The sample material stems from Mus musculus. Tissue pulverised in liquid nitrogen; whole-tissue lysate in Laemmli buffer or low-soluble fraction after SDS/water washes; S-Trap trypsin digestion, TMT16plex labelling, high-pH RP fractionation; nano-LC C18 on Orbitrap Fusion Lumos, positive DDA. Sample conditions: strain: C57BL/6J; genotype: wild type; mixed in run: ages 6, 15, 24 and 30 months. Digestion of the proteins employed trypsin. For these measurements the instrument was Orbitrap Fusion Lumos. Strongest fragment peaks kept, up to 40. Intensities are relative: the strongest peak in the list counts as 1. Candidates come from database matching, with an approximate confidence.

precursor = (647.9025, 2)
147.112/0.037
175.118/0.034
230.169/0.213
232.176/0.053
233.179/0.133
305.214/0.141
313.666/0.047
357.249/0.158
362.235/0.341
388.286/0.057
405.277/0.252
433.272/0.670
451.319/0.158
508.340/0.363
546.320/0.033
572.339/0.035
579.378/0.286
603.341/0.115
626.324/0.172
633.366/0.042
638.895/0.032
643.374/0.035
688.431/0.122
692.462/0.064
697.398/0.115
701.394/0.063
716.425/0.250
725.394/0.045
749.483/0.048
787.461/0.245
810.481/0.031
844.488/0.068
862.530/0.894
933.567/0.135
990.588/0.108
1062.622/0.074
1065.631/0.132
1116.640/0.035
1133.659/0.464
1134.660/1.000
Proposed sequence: [TMTpro]-GAP[Oxidation]GLAGK[TMTpro]
Reliability: 0.90
Mods: a TMTpro tag on the N-terminus, oxidation on P3 and a TMTpro tag on K8; Precursor mass error: +0.2 ppm; Explained intensity: 58%; Cleavages seen: 7 of 7; Measured neutral mass: 1293.790 Da; Order not fixed by the main ion series: none
Fragment annotation:
cleaved tag	305.214
b1	362.235
a2	405.277
b2	433.272
y1	451.319
y2	508.340
b3	546.320
y3	579.378
b4	603.341
prec-18(2+)	638.895
a5	688.431
y4	692.462
b5	716.425
y5	749.483
b6	787.461
b7	844.488
y6	862.530
y7	933.567